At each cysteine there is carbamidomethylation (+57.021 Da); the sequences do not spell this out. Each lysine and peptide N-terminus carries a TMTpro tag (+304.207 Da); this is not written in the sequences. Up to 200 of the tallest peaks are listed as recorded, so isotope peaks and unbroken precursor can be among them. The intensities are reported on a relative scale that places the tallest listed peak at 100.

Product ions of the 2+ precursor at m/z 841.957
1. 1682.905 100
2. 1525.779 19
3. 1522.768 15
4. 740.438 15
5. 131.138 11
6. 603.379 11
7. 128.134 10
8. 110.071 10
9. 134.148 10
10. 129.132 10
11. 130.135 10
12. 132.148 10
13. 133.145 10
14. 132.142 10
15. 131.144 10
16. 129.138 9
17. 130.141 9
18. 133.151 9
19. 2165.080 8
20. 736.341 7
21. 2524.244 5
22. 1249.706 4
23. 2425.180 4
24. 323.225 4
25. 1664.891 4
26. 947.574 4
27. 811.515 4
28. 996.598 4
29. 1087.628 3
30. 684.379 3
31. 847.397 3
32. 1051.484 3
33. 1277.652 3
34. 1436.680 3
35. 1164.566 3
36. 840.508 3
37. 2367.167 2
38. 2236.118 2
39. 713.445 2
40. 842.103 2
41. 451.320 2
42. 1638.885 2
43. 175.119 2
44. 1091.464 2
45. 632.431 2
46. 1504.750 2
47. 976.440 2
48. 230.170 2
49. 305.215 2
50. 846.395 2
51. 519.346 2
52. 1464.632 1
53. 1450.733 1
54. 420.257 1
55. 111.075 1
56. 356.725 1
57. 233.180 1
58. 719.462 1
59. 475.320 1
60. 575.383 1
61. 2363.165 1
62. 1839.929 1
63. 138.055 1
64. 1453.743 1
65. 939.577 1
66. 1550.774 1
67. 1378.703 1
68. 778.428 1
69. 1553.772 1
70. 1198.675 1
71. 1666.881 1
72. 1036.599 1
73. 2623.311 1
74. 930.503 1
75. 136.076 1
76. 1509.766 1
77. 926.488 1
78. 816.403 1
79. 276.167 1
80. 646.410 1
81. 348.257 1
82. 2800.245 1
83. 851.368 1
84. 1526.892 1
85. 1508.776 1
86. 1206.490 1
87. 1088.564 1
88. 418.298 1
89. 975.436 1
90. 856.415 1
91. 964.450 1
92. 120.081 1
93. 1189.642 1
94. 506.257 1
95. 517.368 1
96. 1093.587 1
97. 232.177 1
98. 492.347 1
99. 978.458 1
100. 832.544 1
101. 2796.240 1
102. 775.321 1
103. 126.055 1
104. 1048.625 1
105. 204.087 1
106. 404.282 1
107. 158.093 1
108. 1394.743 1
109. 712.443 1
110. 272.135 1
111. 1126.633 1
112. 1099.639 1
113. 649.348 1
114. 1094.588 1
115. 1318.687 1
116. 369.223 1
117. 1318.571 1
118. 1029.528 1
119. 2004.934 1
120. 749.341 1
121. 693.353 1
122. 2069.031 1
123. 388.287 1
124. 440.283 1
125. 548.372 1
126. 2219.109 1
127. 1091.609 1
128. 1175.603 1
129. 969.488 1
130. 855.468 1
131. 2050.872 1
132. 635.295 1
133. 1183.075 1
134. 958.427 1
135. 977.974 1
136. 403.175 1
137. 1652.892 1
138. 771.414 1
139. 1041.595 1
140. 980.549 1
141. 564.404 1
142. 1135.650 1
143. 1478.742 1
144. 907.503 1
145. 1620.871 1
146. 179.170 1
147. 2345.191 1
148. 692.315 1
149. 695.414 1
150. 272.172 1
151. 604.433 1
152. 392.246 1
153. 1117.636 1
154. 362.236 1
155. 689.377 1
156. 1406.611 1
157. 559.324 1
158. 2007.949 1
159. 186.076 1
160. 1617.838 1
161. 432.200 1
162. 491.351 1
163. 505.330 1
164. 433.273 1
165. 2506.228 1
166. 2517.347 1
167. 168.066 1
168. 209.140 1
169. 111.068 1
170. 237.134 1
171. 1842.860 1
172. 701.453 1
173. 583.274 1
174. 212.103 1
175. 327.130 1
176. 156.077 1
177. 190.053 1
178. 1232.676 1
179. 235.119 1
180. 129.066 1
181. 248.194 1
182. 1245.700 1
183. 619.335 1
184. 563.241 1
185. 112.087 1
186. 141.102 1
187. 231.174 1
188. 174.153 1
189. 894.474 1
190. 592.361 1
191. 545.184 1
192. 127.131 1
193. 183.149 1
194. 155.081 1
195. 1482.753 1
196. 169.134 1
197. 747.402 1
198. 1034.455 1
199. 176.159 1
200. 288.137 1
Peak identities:
y1 +R: 175.12
y5: 635.30
y6 +T: 736.34
y7 +D: 851.37
y8 +L: 964.45
y9 +S: 1051.48
y10 +I: 1164.57
y11 +I: 1277.65
b2 +TI: 519.35
b3 +I: 632.43
b4 +S: 719.46
b5 +L: 832.54
b6 +D: 947.57
b7 +T: 1048.63
b8 +S: 1135.65
b10 +QM: 1394.74
y1-17: 158.09
y2-17: 272.14
y3-17: 403.18
y9-17: 1034.46
b4-18: 701.45
b8-18: 1117.64
b9-18: 1245.70
a2: 491.35
a3: 604.43
prec: 1682.91
imm R-17: 112.09
cleaved tag: 305.22
reporter ion: 127.13
reporter ion: 128.13
reporter ion: 129.13
reporter ion: 129.14
reporter ion: 130.14
reporter ion: 130.14
reporter ion: 131.14
reporter ion: 131.14
reporter ion: 132.14
reporter ion: 132.15
reporter ion: 133.15
reporter ion: 133.15
reporter ion: 134.15
Best candidate: TIISLDTSQMNR
Confidence in the match: very likely, 90%
Calculated monoisotopic mass: 1681.8994 Da | Matched intensity: 55% | Organism: Rattus norvegicus | Neutral mass: 1681.899 Da

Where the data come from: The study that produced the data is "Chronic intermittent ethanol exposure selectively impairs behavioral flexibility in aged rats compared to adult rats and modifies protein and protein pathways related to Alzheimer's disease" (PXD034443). The sample was obtained from Rattus norvegicus. Sample details: material: hippocampus; time: aged (70 weeks old at start); tmt mix: ethanol gavage and water gavage rats; fraction: 8. Peptides were produced with trypsin as the protease. Instrument for these spectra: Q Exactive HF.